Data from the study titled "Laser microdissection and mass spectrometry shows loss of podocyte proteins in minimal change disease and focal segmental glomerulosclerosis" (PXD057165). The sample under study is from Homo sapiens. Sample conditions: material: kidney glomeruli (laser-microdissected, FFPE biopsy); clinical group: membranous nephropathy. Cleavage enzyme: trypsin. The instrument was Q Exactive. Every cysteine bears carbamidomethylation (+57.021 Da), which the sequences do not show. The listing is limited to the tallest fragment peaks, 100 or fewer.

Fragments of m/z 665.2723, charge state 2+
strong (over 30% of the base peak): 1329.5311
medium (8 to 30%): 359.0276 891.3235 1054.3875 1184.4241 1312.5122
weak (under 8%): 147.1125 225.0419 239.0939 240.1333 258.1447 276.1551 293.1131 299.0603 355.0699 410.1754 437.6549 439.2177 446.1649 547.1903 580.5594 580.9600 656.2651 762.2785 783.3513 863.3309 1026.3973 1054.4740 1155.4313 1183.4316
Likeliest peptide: CDRDNTEYEK
Confidence: very high
Close rivals: n/a
Mods: only the fixed ones
Cleavages seen: 6 of 9
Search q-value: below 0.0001
Source protein: Exostosin-1 (EXT1, Q16394)
Residues: 312-321
Neutral mass: 1328.530 Da
Interpreted peaks: 147.1125 is y1 | 258.1447 is y2-H2O | 276.1551 is y2 | 437.6549 is b7-NH3²⁺ | 439.2177 is y3 | 446.1649 is b7²⁺ | 547.1903 is b4 | 656.2651 is p-H2O²⁺ | 762.2785 is b6 | 783.3513 is y6 | 863.3309 is a7 | 891.3235 is b7 | 1026.3973 is a8 | 1054.3875 is b8 | 1054.4740 is y8 | 1155.4313 is a9 | 1183.4316 is b9 | 1329.5311 is p